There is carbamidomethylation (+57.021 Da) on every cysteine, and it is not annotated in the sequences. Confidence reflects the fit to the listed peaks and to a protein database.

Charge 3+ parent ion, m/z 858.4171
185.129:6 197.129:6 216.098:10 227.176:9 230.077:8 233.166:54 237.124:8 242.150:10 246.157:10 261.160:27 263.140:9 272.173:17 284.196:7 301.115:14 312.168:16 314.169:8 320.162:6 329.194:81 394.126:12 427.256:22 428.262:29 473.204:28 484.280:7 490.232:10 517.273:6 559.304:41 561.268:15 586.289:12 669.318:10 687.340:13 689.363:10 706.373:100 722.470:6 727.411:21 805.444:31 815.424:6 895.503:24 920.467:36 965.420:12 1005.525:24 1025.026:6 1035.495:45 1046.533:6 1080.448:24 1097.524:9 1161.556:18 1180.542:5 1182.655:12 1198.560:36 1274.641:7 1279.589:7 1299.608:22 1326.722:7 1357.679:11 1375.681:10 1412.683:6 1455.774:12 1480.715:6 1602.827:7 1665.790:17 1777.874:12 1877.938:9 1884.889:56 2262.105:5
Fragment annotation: [(706.37, "y6"), (329.19, "y3"), (1884.89, "y16"), (233.17, "a2"), (1035.50, "y9"), (559.30, "y5"), (920.47, "y8"), (1198.56, "y10"), (805.44, "y7"), (428.26, "y4"), (473.20, "b4-NH3"), (261.16, "b2"), (1299.61, "y11"), (1161.56, "b10"), (312.17, "y3-NH3"), (561.27, "b5"), (301.12, "int. NDA"), (687.34, "int. PPYDLT"), (394.13, "int. YDD"), (586.29, "int. PPYDL"), (1357.68, "b12-H2O"), (689.36, "b6"), (490.23, "b4"), (1375.68, "b12"), (230.08, "int. ND"), (1274.64, "b11"), (1412.68, "y12"), (197.13, "int. VP"), (1046.53, "b9"), (1180.54, "y10-H2O")]
Top hit: FLNDAKPPYDLTYDDVFMVPGR
Probability correct: 0.99
Modified residues: none | Calculated monoisotopic mass: 2572.2308 Da | Intensity explained: 67% | Taxon: Streptomyces rimosus | Residues the ladder does not order: F1-L2, N3-D4, P7-Y9, P20-R22

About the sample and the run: Taxonomy: Streptomyces rimosus subsp. rimosus. Sample conditions: material: cells. Digestion: trypsin. Instrument used: Q Exactive HF. The peak lists were processed by MaxQuant, which moves fragments of known charge to their 1+ m/z.